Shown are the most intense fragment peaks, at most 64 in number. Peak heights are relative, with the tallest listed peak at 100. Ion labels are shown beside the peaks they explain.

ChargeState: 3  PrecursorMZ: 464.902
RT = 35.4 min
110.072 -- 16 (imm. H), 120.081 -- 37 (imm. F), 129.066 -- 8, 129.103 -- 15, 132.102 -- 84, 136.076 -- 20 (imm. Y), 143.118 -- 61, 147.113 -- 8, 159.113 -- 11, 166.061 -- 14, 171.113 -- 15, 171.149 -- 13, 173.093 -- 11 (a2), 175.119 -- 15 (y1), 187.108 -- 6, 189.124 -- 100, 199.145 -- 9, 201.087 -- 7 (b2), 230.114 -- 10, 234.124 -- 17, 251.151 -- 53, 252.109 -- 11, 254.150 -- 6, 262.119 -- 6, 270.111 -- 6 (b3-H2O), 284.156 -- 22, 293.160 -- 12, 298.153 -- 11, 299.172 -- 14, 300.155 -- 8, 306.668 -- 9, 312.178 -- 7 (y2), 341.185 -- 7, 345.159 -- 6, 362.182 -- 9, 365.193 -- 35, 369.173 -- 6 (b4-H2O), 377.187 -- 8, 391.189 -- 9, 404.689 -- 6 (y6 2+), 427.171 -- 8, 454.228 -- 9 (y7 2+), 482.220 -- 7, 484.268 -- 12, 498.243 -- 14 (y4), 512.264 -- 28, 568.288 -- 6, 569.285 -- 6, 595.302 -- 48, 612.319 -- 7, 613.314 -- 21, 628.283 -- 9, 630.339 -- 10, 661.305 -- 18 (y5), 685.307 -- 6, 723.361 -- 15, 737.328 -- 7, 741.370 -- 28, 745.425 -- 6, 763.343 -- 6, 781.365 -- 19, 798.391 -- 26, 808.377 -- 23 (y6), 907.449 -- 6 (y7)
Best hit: EASVVVFYGEHR (confident, 99%)
Modifications: none | Elemental formula: C63H93N17O19 | Theoretical neutral mass: 1391.6834 Da | Matched intensity: 19% | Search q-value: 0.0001 | Organism: Danio rerio | Residues the ladder does not order: E1-A2, S3-V5, G9-E10

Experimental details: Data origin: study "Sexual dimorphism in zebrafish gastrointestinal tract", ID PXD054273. In terms of species, the sample is from Danio rerio. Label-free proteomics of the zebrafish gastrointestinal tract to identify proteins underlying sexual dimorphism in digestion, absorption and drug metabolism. Sample conditions: material: gastrointestinal tract. The proteins were cleaved with trypsin. Instrument: Q Exactive HF (fragmentation by HCD).